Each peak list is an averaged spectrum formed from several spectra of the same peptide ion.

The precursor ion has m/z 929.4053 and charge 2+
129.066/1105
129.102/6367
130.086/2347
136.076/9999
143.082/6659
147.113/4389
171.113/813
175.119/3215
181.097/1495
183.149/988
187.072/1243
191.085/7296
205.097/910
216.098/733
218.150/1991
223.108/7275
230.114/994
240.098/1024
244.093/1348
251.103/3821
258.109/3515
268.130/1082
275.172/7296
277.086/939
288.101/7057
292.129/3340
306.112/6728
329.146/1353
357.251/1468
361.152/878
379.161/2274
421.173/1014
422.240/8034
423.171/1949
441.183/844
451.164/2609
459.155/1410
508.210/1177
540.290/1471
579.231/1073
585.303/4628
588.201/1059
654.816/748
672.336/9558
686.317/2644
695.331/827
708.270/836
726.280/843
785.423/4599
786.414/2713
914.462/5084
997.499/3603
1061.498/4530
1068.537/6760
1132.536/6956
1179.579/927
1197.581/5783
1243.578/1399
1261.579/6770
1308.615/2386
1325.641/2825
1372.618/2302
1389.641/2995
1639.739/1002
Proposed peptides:
1. SMSYQEAM(+15.99)ELSYFGAK, probability 0.99
Chemical formula: C81H120N18O28S2
Matched intensity: 84%
Source protein: Bifunctional aspartokinase/homoserine dehydrogenase 1 (thrA, P00561)
Organism: Escherichia coli
Stretches of unproven order: S1-M2
Fragment matches:
ion	m/z
y1	147.11
y2	218.15
y3	275.17
y4	422.24
y5	585.30
y6	672.34
y7	785.42
y8	914.46
y9	1061.50
y10	1132.54
y11	1261.58
y12	1389.64
y14	1639.74
b3	306.11
b6	726.28
y1-H2O	129.10
y1-NH3	130.09
y9-CH4SO	997.50
y10-CH4SO	1068.54
y11-CH4SO	1197.58
y11-H2O	1243.58
y12-CH4SO	1325.64
y12-NH3	1372.62
y12-H2O 2+	686.32
b3-H2O	288.10
b4-H2O	451.16
b6-H2O	708.27
a2	191.09
int(GA)	129.07
int(FG)	205.10
int(SY-CO)	223.11
int(QE-CO)	230.11
int(QE-H2O)	240.10
int(SY)	251.10
int(QE)	258.11
int(M(+15.99)E)	277.09
int(YQ)	292.13
int(QEA)	329.15
int(SYQ-H2O)	361.15
int(SYQ)	379.16
int(YQE)	421.17
int(SYQE)	508.21
Y immonium	136.08
y7 iso1	786.41

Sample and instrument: Sample source (organism): Escherichia coli. Ion dissociation was performed by HCD.